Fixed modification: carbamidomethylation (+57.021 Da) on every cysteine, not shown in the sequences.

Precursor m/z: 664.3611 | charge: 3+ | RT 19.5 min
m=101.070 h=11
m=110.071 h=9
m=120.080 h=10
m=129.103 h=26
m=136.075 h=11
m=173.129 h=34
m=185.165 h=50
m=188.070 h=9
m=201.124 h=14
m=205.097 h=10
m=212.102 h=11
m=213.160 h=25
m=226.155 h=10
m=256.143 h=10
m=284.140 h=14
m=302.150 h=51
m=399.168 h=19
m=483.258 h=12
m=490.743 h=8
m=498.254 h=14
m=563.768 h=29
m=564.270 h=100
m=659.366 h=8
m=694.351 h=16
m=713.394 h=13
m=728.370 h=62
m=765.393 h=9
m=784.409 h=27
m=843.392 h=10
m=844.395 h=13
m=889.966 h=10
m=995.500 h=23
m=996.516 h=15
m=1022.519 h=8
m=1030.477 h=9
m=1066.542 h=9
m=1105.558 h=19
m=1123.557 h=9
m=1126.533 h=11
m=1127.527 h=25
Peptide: LVAGKSQIQAPNPKQEPW
Confidence: 90%
Runners-up: none found
Mods: none; Calculated monoisotopic mass: 1990.0636 Da; Explained intensity: 36%; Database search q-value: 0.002; Protein match: Semenogelin-1 (SEMG1, P04279); Protein's organism: Homo sapiens; Peptide ends: one end was not made by the enzyme
Fragment assignments: [(205.097, "y1"), (302.150, "y2"), (784.409, "y6"), (995.500, "y8"), (498.254, "y8++"), (1066.542, "y9"), (889.966, "y16++"), (213.160, "b2"), (284.140, "y2-H2O"), (226.155, "b5-H2O++"), (185.165, "a2"), (483.258, "int PKQE"), (694.351, "int PNPKQE"), (101.070, "imm(Q)")]

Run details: The sample originates from Homo sapiens. Hypotonic sperm lysis, reduction/alkylation, HCl acid extraction and TCA precipitation of protamines; SDS-PAGE protamine 1/2 bands digested with trypsin, chymotrypsin or elastase; nanoLC C18 30 min gradient, Orbitrap Fusion Lumos data-dependent MS/MS. Conditions of this sample: material: sperm; extract: acid-extracted protamines, gel bands of protamine 1 and 2. The digestion used chymotrypsin. Spectra were acquired on Orbitrap Fusion Lumos.